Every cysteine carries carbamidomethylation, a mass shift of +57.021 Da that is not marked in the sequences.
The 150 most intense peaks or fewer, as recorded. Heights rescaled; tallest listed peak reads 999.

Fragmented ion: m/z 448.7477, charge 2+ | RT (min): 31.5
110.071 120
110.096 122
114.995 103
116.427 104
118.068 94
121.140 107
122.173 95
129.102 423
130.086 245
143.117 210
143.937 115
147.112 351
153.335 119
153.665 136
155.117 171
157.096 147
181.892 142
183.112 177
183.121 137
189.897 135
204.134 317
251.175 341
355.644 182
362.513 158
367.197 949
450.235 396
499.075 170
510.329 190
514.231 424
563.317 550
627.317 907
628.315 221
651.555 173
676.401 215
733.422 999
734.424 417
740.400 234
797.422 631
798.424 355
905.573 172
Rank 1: VGILM(+15.99)YGK (99%)
Cleavages seen: 7 of 7
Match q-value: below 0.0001
Organism: Flavobacterium johnsoniae
Precursor neutral mass: 895.481 Da
Peaks accounted for: a2 (129.102); y1-NH3 (130.086); y1 (147.112); b2 (157.096); y2 (204.134); y3 (367.197); y4-CH4SO (450.235); y4 (514.231); y5-CH4SO (563.317); y5 (627.317); y5 isotope (628.315); y6-CH4SO (676.401); y7-CH4SO (733.422); y7-CH4SO isotope (734.424); y6 (740.400); y7 (797.422); y7 isotope (798.424)

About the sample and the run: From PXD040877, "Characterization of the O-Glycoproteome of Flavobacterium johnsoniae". Source organism: Flavobacterium johnsoniae UW101. Experimental condition: strain: UW101; extract: SDS-PAGE gel bands, trypsin digest. Digestion: trypsin. Mass spectrometer: Orbitrap Fusion Lumos.